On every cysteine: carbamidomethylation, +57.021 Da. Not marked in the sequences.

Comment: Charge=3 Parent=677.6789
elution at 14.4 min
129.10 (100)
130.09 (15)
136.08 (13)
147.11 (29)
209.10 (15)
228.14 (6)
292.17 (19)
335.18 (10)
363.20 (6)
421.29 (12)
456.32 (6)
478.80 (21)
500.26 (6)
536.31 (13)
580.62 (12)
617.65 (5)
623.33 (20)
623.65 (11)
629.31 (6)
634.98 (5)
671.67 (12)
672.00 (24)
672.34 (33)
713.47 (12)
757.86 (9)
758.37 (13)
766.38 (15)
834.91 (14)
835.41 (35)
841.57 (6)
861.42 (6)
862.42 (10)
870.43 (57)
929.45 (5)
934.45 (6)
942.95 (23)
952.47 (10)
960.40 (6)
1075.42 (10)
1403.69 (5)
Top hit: YKAHQCGDDDKTRPLVK (prob. 99%)
Modifications: only the fixed ones
Elemental formula: C86H139N27O28S
Precursor error: +7.1 ppm
Explained intensity: 81%
Protein: Telomerase RNA component interacting RNase (TRIR, Q9BQ61)
Taxon: Homo sapiens
Peak identities: y1-18 = 129.10, y15^2 = 870.43, parent-17^3+i = 672.34, y1 = 147.11, parent-17^3 = 672.00, b16^2 = 942.95, y8^2 = 478.80, b2 = 292.17, y13^2 = 766.38, AH internal = 209.10, y1-17 = 130.09, y14^2 = 834.91, y9^2 = 536.31, y13-17^2+i = 758.37, imm(Y) = 136.08, y7^2 = 421.29, y6 = 713.47, y15^3 = 580.62, parent-18^3 = 671.67, b9 = 1075.42, y13-17^2 = 757.86, b8 = 960.40, b16-17^2 = 934.45, y7 = 841.57, y15-18^2 = 861.42, y4 = 456.32, b4 = 500.26, b3 = 363.20, y12 = 1403.69

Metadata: Source organism: Homo sapiens. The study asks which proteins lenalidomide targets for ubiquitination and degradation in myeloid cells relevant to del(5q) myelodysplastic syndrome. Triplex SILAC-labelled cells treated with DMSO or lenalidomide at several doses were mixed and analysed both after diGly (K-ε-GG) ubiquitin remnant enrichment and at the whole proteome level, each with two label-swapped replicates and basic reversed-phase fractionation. Experimental condition: extract: whole proteome; method: triplex SILAC (light/medium/heavy), basic reversed-phase fractionation, Q Exactive; silac mix: light DMSO, medium lenalidomide 1 uM, heavy lenalidomide 10 uM; fraction: 14. Cleavage enzyme: trypsin. For these spectra the fragmentation method was HCD.